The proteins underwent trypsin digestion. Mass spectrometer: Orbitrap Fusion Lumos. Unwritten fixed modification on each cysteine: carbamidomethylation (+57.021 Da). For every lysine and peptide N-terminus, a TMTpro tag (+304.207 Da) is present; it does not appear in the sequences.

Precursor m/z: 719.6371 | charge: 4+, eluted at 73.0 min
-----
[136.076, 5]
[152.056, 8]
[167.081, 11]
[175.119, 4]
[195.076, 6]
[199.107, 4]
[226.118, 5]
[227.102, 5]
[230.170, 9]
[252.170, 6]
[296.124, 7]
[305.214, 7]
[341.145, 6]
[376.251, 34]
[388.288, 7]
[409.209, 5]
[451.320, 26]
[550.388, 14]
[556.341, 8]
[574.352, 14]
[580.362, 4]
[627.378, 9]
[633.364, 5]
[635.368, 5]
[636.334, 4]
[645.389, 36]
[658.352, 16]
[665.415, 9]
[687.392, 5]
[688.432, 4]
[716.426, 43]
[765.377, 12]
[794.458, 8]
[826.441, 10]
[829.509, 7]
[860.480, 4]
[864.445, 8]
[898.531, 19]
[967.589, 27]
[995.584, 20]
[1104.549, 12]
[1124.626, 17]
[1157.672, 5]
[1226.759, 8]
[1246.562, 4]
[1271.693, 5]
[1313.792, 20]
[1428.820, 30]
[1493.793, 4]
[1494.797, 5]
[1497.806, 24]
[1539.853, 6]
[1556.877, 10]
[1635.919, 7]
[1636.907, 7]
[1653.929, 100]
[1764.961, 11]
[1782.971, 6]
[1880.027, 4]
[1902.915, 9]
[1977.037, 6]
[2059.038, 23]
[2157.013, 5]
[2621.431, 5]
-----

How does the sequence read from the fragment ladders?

Taking the precursor at m/z 719.6371 with its charge of 4+, we get a neutral mass of 2874.519 Da.

y ladder from the C-terminus, baseline water + proton = 19.018:
y1 451.320: +432.302 = K(+304.21)
y2 550.388: +99.068 = V
y3 665.415: +115.027 = D
y4 794.458: +129.043 = E
y5 1226.759: +432.301 = K(+304.21)
y6 1313.792: +87.033 = S
y7 1428.820: +115.028 = D
y8 1556.877: +128.057 = Q
y9 1653.929: +97.052 = P
y10 1782.971: +129.042 = E
y11 1880.027: +97.056 = P
From the last y ion up to MH+: 995.50 = residues not identified by this step

With a proton (1.007) as the starting point, the b ladder from the N-terminus reads:
b1 376.251: +375.244 = A with the terminal +304.21
b3 574.352: +198.101 = a gap that could be P + T
b4 645.389: +71.037 = A
b5 716.426: +71.037 = A
b6 829.509: +113.083 = L/I

Given the precursor mass, the b ion at 829.509 and the y ion at 1880.027 break bonds that are 167.00 apart: S(+79.97)

These singly charged ions give only part of the sequence: A[198.101]AALS[Phospho]PEPQDSKEDVK. L stands for leucine or isoleucine, which have the same mass.

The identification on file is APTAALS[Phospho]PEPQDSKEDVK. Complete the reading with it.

PT accounts for the 198.101 gap (calc. 198.100).
Total: 2874.520 Da calculated, 2874.519 Da from the precursor.

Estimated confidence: secure
Ions assigned: 1653.929 is y9; 716.426 is b5; 645.389 is b4; 376.251 is b1; 1428.820 is y7; 451.320 is y1; 995.584 is b8-H3PO4; 1313.792 is y6; 898.531 is b7-H3PO4; 1124.626 is b9-H3PO4; 574.352 is b3; 550.388 is y2; 1764.961 is y10-H2O; 1556.877 is y8; 627.378 is b4-H2O; 665.415 is y3; 556.341 is b3-H2O; 794.458 is y4; 1226.759 is y5; 1636.907 is y9-NH3; 305.214 is intact tag; 829.509 is b6; 1635.919 is y9-H2O; 1782.971 is y10; 1539.853 is y8-NH3; 341.145 is internal PQD; 635.368 is internal DSK; 226.118 is internal PQ; 227.102 is internal PE; 688.432 is a5; 1880.027 is y11; 199.107 is internal PT; 860.480 is internal PQDSK